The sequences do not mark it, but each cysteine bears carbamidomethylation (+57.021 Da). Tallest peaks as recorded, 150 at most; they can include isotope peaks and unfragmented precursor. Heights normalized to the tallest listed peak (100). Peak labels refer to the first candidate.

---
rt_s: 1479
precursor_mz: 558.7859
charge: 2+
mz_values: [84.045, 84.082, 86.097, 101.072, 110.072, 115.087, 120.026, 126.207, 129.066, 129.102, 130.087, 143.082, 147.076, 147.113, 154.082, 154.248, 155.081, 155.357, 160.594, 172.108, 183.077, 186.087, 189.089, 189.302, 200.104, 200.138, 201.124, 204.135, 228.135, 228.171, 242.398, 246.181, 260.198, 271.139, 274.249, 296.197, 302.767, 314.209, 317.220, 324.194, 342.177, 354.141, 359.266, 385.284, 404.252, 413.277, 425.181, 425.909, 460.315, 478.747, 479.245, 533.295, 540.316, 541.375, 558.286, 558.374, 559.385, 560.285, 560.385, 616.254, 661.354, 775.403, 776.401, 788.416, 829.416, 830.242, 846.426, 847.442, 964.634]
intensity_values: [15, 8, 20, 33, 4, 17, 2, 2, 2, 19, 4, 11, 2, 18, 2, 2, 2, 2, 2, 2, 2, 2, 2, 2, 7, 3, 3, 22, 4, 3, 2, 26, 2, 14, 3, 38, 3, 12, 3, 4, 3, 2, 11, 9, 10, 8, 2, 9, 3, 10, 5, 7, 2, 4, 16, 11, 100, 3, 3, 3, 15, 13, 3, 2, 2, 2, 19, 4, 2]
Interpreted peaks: y1 = 147.113 | y2 = 204.135 | y3 = 317.220 | y4 = 404.252 | y5 = 533.295 | y7 = 661.354 | y8 = 775.403 | y9 = 846.426 | b2 = 143.082 | b3 = 271.139 | b4 = 342.177 | y1-18 = 129.102 | y1-17 = 130.087 | y9-17 = 829.416 | y10-18^2+ = 478.747 | a2 = 115.087 | GA internal = 129.066 | AQ-28 internal = 172.108 | AN internal = 186.087 | AQ internal = 200.104 | SI internal = 201.124 | immonium E-18 = 84.045 | immonium K-17 = 84.082 | immonium L/I = 86.097 | immonium Q = 101.072 | y10-18^2+ iso1 = 479.245 | y8 iso1 = 776.401
Best hit: AAQANGAESIGK
Confidence in the match: very strong, 99%
PTMs: none | Error: +0.1 ppm | Share of listed intensity explained: 47% | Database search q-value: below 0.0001 | Measured neutral mass: 1115.557 Da | Order not shown by the fragments: G6-A7

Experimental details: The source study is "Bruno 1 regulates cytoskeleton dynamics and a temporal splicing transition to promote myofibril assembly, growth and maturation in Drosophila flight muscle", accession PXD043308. Sampled organism(s): Drosophila melanogaster. Recorded for this sample: material: flight muscle. Proteins were proteolysed with trypsin. MS instrument: Q Exactive HF | fragmentation: HCD.